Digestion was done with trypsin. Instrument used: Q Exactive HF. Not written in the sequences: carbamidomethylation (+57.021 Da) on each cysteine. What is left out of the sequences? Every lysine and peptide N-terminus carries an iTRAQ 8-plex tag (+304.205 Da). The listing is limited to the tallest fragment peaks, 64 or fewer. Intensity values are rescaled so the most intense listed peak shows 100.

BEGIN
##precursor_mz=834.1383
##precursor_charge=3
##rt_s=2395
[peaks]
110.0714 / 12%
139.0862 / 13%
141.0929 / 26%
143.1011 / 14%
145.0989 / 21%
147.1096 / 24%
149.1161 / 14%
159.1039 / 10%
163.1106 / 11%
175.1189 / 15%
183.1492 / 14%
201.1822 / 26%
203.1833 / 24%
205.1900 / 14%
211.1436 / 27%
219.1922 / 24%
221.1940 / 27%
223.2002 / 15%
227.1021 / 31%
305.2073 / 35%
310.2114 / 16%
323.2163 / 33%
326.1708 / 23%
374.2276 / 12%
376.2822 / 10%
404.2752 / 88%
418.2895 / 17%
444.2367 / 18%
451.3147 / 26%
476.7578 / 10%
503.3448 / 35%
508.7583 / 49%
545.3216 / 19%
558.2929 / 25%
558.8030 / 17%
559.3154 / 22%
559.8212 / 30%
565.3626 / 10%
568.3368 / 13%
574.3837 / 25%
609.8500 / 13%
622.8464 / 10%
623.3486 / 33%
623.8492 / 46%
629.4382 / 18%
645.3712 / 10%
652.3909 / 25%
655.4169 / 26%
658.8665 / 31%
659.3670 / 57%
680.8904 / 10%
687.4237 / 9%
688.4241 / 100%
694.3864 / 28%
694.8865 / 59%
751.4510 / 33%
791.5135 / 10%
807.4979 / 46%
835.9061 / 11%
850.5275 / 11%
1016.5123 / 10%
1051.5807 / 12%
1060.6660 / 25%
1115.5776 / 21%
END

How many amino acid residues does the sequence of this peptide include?
Number of residues: 17.

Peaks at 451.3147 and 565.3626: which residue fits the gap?
Subtraction gives 114.0479, which matches the residue mass of asparagine (N) (114.0429).

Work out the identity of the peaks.
451.3147 -> y1; 565.3626 -> y2; 652.3909 -> y3; 751.4510 -> y4; 850.5275 -> y5; 1060.6660 -> y7; 444.2367 -> b5²⁺; 1016.5123 -> b6; 508.7583 -> b6²⁺; 1115.5776 -> b7; 558.2929 -> b7²⁺; 1051.5807 -> b7-CH4SO; 110.0714 -> imm(H)

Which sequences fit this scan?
{"GHM(ox)IQEVPEVPLVVSNK": "99%"}

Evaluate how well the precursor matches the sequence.
Using the theoretical m/z of 834.1400, one obtains an error of -2.0 ppm.